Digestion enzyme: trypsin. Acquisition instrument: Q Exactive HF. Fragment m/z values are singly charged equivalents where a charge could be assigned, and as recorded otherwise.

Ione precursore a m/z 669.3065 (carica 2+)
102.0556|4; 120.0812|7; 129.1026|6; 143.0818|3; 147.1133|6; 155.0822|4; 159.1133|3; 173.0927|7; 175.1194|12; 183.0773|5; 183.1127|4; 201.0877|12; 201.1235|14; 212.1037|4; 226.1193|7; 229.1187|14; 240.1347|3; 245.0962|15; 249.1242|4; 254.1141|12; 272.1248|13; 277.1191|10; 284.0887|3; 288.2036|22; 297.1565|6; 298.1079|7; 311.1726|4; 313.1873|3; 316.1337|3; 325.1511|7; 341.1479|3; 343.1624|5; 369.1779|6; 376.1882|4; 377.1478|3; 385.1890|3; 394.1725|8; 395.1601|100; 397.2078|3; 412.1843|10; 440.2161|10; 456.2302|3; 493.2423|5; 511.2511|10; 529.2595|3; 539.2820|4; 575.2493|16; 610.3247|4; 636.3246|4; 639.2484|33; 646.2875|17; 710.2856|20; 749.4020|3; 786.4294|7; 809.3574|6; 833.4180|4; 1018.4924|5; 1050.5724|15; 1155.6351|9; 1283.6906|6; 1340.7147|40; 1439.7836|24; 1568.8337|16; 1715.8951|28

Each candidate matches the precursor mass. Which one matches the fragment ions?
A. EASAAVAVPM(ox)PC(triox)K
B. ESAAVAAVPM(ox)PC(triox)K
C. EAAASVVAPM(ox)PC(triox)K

Result: C, EAAASVVAPM(ox)PC(triox)K. b and y ion matches: 7 for A, 6 for B and 10 for C.

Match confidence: 0.90
Fragment matches: y1 +K 147.1133 | y2 +C(triox) 298.1079 | y3 +P 395.1601 | y5 +PM(ox) 639.2484 | y6 +A 710.2856 | y7 +V 809.3574 | b2 +EA 201.0877 | b3 +A 272.1248 | b4 +A 343.1624 | b6 +SV 529.2595 | y1-18 129.1026 | y3-18 377.1478 | y5-64 575.2493 | y6-64 646.2875 | b2-18 183.0773 | b3-18 254.1141 | b4-18 325.1511 | b5-18 412.1843 | b6-18 511.2511 | b7-18 610.3247 | a1 102.0556 | a2 173.0927 | internal APM(ox) 316.1337